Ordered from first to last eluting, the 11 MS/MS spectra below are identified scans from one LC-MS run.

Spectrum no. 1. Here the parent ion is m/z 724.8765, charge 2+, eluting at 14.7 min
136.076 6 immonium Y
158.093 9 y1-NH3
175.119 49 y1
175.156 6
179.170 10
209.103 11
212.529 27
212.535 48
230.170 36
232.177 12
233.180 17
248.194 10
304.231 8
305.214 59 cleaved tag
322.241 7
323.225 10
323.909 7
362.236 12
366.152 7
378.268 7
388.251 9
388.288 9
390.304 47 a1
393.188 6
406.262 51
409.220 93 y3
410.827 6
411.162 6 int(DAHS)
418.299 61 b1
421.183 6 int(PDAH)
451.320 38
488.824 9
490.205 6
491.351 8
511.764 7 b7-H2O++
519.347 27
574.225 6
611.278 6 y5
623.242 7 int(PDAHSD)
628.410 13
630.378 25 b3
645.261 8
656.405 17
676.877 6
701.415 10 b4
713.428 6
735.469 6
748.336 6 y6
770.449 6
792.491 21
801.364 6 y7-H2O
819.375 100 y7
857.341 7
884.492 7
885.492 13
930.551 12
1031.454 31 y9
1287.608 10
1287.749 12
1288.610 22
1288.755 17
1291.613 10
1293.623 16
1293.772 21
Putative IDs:
1. (tmtpro)-LPDAHSDYAR (99%)

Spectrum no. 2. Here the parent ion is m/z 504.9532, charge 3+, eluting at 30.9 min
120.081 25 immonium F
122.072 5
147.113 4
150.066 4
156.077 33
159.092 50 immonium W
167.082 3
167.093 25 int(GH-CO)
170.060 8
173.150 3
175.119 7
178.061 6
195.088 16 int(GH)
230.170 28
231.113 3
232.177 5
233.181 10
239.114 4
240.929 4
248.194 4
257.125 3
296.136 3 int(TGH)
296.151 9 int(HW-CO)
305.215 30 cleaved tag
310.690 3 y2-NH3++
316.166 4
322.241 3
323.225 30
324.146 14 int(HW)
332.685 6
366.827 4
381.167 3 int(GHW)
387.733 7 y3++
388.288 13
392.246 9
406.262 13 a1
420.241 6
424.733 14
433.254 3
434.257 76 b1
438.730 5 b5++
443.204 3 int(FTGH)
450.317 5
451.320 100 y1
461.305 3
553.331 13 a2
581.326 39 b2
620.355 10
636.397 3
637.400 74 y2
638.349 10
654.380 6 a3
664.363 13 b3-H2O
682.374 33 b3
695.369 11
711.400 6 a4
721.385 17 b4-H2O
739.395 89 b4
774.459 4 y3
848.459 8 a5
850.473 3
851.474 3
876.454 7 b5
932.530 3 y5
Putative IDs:
1. (tmtpro)-EFTGHWK(tmtpro) (99%)

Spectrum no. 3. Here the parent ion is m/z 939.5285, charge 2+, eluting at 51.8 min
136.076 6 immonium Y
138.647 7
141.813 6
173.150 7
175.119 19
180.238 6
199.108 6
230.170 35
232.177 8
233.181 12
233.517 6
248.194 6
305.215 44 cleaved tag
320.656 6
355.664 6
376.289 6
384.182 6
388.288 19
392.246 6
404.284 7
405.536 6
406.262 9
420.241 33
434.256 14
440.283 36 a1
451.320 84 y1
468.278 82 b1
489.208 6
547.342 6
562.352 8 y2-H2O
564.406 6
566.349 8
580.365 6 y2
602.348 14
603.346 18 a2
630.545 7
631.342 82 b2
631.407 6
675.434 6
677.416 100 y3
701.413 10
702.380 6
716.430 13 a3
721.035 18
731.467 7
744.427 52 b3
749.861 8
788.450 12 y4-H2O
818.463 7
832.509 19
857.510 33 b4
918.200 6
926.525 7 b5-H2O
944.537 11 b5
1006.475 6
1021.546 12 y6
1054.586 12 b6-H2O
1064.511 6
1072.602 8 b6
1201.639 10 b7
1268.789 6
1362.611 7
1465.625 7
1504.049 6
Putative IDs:
1. (tmtpro)-YYLLSQEPEK(tmtpro) (99%)

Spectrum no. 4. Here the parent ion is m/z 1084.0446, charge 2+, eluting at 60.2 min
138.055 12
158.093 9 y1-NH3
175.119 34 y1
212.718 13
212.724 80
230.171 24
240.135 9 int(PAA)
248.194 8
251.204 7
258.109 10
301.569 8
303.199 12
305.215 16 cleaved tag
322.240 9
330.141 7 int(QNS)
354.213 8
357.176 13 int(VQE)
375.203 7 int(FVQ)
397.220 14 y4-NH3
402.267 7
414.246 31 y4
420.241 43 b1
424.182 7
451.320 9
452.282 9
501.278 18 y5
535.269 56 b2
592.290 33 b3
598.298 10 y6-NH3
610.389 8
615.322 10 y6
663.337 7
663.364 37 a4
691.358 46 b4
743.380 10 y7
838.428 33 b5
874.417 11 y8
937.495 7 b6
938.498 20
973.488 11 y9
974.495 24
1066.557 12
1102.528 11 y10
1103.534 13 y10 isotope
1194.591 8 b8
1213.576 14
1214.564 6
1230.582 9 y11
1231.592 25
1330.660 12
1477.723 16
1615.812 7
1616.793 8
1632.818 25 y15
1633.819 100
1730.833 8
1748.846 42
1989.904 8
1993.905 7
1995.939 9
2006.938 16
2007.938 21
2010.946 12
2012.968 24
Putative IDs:
1. (tmtpro)-DDGVFVQEVMQNSPAAR (99%)

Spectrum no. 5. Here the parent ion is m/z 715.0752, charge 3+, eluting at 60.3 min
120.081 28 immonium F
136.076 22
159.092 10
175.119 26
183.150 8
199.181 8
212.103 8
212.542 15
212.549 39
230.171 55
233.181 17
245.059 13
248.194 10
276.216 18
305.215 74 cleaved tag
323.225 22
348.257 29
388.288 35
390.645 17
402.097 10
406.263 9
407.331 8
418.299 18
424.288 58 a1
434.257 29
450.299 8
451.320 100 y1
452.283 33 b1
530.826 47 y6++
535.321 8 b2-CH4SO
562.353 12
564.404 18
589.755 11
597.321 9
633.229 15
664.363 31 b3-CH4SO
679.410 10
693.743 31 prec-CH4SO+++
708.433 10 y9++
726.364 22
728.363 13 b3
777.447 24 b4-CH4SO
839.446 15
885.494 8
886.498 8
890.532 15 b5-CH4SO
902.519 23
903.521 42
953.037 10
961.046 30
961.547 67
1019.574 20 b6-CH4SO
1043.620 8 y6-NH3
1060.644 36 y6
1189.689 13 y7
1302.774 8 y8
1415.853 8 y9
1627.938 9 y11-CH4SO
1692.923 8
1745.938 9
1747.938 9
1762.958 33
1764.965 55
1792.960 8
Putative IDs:
1. (tmtpro)-FM(ox)ELLEPLNERK(tmtpro) (99%)

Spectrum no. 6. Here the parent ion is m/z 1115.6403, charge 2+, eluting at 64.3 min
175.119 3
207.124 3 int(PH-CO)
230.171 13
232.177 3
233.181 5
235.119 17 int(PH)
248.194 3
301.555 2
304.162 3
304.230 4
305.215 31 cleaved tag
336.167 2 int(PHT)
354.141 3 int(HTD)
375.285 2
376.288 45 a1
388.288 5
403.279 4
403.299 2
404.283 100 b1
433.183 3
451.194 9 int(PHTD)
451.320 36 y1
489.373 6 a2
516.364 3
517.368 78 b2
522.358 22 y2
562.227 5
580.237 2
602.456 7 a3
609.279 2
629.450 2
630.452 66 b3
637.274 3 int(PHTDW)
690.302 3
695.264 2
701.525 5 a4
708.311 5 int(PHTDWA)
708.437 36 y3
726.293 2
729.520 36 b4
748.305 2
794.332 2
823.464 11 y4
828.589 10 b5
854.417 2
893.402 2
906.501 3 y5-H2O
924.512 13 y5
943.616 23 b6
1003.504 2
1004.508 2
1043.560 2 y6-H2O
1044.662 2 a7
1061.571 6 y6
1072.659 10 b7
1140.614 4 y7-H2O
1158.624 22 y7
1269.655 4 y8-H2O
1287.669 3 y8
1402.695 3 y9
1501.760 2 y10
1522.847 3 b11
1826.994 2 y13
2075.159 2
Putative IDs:
1. (tmtpro)-VLLVVDEPHTDWAK(tmtpro) (99%)

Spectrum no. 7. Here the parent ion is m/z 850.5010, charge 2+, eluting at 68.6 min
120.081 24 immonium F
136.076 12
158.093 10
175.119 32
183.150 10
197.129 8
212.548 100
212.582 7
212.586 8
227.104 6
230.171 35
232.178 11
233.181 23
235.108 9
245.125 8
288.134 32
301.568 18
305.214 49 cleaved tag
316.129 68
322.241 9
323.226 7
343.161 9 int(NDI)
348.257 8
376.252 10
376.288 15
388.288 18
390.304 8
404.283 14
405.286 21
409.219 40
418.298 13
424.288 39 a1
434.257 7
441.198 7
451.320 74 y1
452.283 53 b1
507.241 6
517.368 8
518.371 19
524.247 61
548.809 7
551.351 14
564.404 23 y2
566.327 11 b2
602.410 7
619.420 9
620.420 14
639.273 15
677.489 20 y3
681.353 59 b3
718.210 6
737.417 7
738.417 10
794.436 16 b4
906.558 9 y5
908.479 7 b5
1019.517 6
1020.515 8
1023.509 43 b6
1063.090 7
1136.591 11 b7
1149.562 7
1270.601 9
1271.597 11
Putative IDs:
1. (tmtpro)-FNDINDILK(tmtpro) (99%)

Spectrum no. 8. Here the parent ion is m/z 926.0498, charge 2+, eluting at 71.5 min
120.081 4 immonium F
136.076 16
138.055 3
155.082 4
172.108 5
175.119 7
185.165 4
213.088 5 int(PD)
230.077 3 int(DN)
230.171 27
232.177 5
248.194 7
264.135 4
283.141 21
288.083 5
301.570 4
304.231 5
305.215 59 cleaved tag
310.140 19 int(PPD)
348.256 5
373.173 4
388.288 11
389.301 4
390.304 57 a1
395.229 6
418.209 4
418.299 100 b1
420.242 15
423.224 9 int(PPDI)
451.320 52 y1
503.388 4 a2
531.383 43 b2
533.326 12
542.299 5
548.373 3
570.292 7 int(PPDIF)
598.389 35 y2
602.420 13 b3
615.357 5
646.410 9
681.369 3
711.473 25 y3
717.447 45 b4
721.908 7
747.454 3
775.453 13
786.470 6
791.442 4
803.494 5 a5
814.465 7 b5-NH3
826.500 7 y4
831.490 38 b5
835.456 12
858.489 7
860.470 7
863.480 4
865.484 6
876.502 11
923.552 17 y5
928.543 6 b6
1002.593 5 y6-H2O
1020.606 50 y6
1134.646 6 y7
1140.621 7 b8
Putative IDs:
1. (tmtpro)-ILADNPPDIFK(tmtpro) (99%)

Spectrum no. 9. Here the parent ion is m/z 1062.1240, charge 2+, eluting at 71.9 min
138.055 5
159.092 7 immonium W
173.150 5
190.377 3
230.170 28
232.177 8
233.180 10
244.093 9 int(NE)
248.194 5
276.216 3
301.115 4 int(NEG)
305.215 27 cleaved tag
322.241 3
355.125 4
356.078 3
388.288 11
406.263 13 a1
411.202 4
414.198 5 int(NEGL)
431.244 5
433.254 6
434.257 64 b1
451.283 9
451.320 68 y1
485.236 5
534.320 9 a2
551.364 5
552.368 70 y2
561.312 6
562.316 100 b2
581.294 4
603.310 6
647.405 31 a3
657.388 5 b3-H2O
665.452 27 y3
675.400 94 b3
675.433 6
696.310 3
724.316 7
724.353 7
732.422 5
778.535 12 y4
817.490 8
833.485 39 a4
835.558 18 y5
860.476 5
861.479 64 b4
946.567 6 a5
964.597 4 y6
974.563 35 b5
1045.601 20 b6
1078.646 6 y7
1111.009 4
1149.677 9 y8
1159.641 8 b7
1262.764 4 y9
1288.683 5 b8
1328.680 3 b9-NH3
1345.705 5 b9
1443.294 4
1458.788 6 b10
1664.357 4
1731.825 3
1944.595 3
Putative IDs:
1. (tmtpro)-EQLWLANEGLITK(tmtpro) (99%)

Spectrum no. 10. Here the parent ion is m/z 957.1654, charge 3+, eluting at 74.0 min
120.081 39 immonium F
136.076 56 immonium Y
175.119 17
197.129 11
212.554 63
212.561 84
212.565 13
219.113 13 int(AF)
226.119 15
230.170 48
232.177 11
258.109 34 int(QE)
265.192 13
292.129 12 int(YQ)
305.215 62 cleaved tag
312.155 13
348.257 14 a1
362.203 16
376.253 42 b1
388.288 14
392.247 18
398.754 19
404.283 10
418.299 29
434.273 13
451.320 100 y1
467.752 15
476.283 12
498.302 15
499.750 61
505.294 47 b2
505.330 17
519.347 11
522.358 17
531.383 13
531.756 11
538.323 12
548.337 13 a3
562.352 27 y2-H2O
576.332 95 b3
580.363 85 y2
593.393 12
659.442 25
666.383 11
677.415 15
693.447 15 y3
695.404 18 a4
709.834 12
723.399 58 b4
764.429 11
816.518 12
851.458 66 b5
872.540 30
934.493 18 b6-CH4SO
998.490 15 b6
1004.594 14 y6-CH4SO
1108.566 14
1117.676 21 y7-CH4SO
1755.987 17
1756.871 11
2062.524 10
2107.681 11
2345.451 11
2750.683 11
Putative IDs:
1. (tmtpro)-AEAFQM(ox)YQEAAQLDM(ox)LLEK(tmtpro) (90%)

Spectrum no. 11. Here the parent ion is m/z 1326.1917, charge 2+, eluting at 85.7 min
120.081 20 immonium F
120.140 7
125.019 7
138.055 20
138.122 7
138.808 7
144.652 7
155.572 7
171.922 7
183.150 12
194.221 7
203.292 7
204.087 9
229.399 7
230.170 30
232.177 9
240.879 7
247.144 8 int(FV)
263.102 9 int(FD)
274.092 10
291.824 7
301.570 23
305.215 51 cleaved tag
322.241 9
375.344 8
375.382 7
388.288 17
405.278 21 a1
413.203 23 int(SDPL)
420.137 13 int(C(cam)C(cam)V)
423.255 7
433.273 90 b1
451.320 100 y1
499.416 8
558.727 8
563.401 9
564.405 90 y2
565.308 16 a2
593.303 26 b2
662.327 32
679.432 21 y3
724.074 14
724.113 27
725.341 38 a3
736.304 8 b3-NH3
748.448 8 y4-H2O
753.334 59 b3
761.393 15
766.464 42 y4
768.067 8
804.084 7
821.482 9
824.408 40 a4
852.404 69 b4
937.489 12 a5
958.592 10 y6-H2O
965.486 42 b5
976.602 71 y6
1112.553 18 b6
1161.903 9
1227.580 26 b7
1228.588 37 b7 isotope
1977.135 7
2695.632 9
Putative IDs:
1. (tmtpro)-QC(cam)C(cam)VLFDFVSDPLSDLK(tmtpro) (99%)

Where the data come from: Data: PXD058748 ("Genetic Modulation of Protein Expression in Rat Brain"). The sample analysed here came from Rattus norvegicus. The sample: material: whole brain. The protein sample was treated with trypsin for digestion. Peptides were fragmented with HCD and the spectra were recorded on Orbitrap Fusion.